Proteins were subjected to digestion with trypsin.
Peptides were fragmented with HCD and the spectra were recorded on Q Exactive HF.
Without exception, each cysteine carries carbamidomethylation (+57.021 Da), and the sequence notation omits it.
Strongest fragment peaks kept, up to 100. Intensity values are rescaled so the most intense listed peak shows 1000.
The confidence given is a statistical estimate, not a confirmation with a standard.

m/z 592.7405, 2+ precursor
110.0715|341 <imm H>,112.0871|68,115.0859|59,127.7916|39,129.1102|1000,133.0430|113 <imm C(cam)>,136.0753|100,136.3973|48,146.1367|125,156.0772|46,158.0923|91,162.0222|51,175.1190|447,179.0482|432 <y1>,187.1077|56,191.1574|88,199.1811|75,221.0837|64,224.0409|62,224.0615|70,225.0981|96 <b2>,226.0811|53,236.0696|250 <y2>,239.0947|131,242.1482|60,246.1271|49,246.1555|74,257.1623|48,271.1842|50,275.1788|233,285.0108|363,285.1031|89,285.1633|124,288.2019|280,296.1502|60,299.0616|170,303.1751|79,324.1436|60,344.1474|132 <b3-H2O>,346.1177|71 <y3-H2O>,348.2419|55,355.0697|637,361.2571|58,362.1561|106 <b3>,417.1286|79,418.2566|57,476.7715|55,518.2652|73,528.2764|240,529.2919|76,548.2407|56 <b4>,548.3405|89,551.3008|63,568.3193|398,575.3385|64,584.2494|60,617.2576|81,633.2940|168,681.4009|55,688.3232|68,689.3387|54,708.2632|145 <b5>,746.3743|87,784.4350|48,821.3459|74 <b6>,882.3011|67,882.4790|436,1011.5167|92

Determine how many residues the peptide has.
The peptide has 9 residues.

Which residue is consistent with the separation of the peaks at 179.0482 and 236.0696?
Spacing 57.0214 -> glycine (G), residue mass 57.0215.

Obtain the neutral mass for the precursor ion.
Multiplying (m/z − 1.00728) by 2 gives a neutral mass of 1183.466 Da.

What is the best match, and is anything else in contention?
{"SHHWCIQGC": "very high"}

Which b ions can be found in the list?
b2, b3, b4, b5 and b6.

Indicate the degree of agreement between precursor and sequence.
With a calculated m/z of 592.7398, the error comes to +1.1 ppm.

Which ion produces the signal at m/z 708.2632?
For m/z 708.2632, the assignment is b5: the first 5 residues (SHHWC), charge 1+.